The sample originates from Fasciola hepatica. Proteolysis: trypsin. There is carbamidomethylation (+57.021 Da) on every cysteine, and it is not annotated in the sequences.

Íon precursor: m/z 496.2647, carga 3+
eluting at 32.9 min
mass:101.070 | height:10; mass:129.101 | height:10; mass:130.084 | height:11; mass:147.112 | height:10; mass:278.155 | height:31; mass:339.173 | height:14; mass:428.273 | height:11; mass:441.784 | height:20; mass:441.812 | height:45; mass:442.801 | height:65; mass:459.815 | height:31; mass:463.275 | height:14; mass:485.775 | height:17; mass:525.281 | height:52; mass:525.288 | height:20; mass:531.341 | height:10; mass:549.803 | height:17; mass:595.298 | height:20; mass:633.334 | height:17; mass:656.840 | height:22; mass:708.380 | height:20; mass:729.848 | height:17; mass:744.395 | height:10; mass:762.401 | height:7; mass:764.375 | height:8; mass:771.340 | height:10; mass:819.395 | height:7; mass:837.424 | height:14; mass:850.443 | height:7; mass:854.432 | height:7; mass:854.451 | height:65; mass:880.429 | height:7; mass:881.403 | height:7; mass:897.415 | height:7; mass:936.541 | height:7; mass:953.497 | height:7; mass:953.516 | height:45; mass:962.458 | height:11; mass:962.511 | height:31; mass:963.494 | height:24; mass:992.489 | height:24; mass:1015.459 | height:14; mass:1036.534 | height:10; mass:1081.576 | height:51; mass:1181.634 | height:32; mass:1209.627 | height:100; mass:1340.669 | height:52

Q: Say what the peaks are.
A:
y1 +K: 147.112
y2 +M: 278.155
y5 +VQQ: 633.334
y8 +SIE: 962.511
b4: 525.288
b7 +SIE: 854.451
b8 +V: 953.516
b9 +Q: 1081.576
b10 +Q: 1209.627
b11 +M: 1340.669
y1-H2O: 129.101
y1-NH3: 130.084
y11-H2O++: 656.840
b5-NH3: 595.298
b6-NH3: 708.380
b7-NH3: 837.424
a10: 1181.634
imm(Q): 101.070

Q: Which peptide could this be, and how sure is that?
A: RRPDSIEVQQMK
Posterior probability: 99%

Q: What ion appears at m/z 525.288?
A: For m/z 525.288, the assignment is b4: the first 4 residues (RRPD), charge 1+.

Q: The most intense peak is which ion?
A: The signal at m/z 1209.627 is annotated b10: the first 10 residues (RRPDSIEVQQ), charge 1+.

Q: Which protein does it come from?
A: Merlin/moesin/ezrin/radixin (D915_005937, A0A4E0RBC1), residues 219 to 230.